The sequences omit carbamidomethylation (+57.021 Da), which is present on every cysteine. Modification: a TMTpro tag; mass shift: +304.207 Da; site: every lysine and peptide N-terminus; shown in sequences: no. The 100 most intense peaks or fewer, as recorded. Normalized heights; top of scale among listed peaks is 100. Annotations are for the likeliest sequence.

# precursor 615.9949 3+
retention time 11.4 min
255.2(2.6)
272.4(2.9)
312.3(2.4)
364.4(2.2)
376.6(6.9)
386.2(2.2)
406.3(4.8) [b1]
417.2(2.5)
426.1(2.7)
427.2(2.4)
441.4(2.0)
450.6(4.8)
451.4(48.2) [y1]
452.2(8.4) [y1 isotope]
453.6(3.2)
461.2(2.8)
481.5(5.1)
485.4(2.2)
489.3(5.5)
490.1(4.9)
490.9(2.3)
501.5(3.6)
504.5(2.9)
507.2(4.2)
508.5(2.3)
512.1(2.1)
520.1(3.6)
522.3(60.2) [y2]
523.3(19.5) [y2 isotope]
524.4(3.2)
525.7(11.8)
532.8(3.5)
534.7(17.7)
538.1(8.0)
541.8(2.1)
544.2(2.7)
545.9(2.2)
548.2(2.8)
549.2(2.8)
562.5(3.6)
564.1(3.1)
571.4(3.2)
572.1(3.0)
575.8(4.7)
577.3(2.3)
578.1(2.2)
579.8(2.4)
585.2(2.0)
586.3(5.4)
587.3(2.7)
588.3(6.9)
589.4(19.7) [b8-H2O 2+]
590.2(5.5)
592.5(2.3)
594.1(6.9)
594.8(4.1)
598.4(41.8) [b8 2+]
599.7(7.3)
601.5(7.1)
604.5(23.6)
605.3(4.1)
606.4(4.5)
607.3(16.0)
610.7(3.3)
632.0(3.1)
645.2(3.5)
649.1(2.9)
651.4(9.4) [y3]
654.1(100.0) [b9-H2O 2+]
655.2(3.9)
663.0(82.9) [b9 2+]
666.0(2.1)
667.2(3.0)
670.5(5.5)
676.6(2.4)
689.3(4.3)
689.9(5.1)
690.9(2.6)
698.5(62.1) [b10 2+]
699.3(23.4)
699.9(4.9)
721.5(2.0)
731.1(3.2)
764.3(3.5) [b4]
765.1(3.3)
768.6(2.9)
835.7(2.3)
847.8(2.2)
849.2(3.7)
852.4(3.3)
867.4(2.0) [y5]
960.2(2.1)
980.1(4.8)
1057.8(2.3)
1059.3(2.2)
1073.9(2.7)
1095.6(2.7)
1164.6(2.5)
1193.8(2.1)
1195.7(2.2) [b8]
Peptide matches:
* TTEQSQDTEAK: 0.99
Chemical formula: C64[13C]14H130N16[15N]4O30 | Theoretical neutral mass: 1844.9613 Da | Precursor mass error: +0.9 ppm | Explained intensity: 56% | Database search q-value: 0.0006 | Protein: Ras and Rab interactor 3 (Rin3, P59729) | Protein positions: 430-440 | Precursor neutral mass: 1844.963 Da

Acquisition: Species sampled: Mus musculus. Sample conditions: material: liver; mixed channels: liver from 8 mouse strains (129S1/SvImJ, A/J, C57BL/6J, CAST/EiJ, NOD/ShiLtJ, NZO/HlLtJ, PWK/PhJ, WSB/EiJ). The proteins were cleaved with trypsin. Spectra were recorded on Orbitrap Eclipse using CID fragmentation. Fragments were measured at unit resolution, so match them within 0.5 m/z.